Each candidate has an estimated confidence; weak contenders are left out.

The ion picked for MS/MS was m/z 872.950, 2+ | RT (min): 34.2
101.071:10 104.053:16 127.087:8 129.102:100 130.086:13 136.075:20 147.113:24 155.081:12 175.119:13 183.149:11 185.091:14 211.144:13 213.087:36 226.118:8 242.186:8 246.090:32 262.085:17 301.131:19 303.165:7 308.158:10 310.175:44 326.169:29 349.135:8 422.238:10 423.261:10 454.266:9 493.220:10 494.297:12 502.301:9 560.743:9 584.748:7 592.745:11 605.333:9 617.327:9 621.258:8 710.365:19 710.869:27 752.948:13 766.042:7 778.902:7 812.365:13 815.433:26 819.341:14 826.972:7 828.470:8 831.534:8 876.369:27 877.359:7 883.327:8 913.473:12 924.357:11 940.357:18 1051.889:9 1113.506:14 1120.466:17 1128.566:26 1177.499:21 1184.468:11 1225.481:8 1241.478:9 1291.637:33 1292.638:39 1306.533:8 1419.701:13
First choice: DPIKYSQYQQAIYK, 99%
Modifications: none
Intensity explained: 53%
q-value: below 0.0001
Precursor neutral mass: 1743.885 Da
Residues the ladder does not order: S6-Q7, Y8-Q10
Fragment ions:
- y1, 147.113
- y2, 310.175
- y3, 423.261
- y4, 494.297
- y7, 913.473
- y9, 1128.566
- y10, 1291.637
- y11++, 710.365
- y13++, 815.433
- b2, 213.087
- b3, 326.169
- b4, 454.266
- b5, 617.327
- y1-H2O, 129.102
- y1-NH3, 130.086
- y5-NH3, 605.333
- b3-H2O, 308.158
- a2, 185.091
- internal-PIKY, 502.301
- imm(Q), 101.071
- imm(Y), 136.075
- y11++ isotope, 710.869
- y10 isotope, 1292.638

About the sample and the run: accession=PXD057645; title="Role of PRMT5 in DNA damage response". Source organism: Homo sapiens. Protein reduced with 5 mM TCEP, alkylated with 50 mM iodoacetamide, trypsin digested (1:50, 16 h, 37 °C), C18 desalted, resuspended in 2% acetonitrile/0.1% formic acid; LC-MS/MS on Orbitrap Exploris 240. Proteins were proteolysed with trypsin. MS instrument: Orbitrap Exploris 240 | fragmentation: HCD.